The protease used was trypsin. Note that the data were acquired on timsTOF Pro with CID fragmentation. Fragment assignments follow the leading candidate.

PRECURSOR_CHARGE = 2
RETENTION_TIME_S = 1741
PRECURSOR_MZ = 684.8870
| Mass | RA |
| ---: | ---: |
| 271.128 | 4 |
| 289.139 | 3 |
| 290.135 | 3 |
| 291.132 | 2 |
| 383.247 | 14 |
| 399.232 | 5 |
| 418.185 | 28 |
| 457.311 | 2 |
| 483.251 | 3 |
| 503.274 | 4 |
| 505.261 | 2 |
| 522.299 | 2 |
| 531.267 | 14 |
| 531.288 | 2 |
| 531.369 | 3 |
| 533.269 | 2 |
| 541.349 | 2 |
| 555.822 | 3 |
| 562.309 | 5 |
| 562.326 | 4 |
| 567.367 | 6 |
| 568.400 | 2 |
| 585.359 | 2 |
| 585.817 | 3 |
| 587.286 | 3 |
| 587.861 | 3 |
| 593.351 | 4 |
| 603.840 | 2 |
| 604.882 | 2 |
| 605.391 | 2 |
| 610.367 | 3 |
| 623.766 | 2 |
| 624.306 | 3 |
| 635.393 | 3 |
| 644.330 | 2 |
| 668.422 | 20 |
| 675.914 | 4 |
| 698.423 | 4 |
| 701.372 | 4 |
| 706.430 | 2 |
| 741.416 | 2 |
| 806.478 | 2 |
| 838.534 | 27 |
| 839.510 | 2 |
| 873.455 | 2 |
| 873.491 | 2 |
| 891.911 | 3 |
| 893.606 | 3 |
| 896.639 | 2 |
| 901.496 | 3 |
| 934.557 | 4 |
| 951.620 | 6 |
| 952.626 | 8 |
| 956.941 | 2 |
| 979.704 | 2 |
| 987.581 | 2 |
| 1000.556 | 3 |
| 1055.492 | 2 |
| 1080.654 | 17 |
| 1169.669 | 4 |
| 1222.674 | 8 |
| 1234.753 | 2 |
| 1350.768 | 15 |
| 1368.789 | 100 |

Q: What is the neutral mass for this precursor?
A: That works out to 1367.759 Da: (m/z − 1.00728) × 2.

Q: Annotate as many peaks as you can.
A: y3 +HVK = 383.25 | y5 +AI = 567.37 | y6 +T = 668.42 | y8 +GI = 838.53 | y9 +L = 951.62 | y10 +E = 1080.65 | y11++ +K = 604.88 | b2 +C[Carbamidomethyl]K = 289.14 | b3 +E = 418.19 | b4 +L = 531.27 | b6 +GI = 701.37 | b8 +TA = 873.46 | b10++ +IH = 562.31 | b11 +V = 1222.67 | b2-H2O = 271.13 | a4 = 503.27 | prec = 1368.79

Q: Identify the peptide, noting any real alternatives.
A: C[Carbamidomethyl]KELGITAIHVK (very high, 99%)

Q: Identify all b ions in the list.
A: b2, b3, b4, b6, b8, b10 and b11.

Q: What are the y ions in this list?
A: y3, y5, y6, y8, y9, y10 and y11.